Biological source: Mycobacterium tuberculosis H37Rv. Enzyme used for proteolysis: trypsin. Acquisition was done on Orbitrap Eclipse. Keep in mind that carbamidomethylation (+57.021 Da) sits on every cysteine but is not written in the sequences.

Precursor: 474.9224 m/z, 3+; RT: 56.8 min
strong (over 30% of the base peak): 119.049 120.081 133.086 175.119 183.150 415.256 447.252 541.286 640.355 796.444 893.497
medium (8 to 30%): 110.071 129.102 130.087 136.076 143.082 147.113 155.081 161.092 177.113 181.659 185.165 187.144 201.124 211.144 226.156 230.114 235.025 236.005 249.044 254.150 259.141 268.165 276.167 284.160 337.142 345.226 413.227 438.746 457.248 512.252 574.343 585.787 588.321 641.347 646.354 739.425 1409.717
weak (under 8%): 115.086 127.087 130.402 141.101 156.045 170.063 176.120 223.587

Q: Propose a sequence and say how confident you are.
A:
- PITSMPGVVQHTR, high, 99%

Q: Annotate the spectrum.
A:
- 110.071: imm(H)
- 127.087: PG-CO internal
- 155.081: PG internal
- 175.119: y1
- 176.120: y1 iso1
- 183.150: a2
- 211.144: b2
- 254.150: PGV internal
- 259.141: y2-NH3
- 276.167: y2
- 413.227: y3
- 447.252: y8 2+
- 512.252: b5-H2O
- 541.286: y4
- 640.355: y5
- 739.425: y6
- 796.444: y7
- 893.497: y8

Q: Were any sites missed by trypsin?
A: None were missed.

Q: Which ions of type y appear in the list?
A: y1, y2, y3, y4, y5, y6, y7 and y8.

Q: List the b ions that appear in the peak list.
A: b2.

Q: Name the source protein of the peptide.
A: Delta-aminolevulinic acid dehydratase (hemB, P9WMP5), residues 49 to 61.